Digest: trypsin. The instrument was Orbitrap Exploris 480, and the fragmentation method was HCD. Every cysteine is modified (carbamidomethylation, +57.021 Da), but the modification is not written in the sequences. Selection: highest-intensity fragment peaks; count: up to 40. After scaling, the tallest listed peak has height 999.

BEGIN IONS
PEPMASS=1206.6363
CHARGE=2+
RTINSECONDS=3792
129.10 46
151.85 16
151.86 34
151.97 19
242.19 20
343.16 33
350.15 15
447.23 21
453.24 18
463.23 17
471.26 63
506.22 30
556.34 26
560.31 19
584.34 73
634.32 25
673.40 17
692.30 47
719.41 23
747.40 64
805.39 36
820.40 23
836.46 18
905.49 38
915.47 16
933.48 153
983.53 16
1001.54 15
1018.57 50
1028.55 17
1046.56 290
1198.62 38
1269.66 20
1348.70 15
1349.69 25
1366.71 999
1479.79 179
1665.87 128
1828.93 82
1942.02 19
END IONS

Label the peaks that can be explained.
- 447.23: y4
- 560.31: y5 +L
- 673.40: y6 +L
- 836.46: y7 +Y
- 983.53: y8 +F
- 1198.62: y11 +GSA
- 1269.66: y12 +A
- 1366.71: y13 +P
- 1479.79: y14 +I
- 1665.87: y15 +W
- 1828.93: y16 +Y
- 1942.02: y17 +I
- 242.19: b2 +LK
- 471.26: b5 +GGD
- 584.34: b6 +I
- 747.40: b7 +Y
- 933.48: b8 +W
- 1046.56: b9 +I
- 1348.70: y13-18
- 1349.69: y13-17
- 453.24: b5-18
- 915.47: b8-18
- 1028.55: b9-18
- 556.34: a6
- 719.41: a7
- 905.49: a8
- 1018.57: a9
- 343.16: int. GGDI
- 350.15: int. YW
- 463.23: int. IYW

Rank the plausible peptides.
LKGGDIYWIPAGSAFYLLNTGR, probability 99%

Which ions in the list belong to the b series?
b2, b5, b6, b7, b8 and b9.

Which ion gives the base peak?
The annotation at m/z 1366.71 is y13, which stands for the last 13 residues (PAGSAFYLLNTGR), charge 1+.

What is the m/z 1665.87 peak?
m/z 1665.87 corresponds to y15, i.e. the last 15 residues (WIPAGSAFYLLNTGR), charge 1+.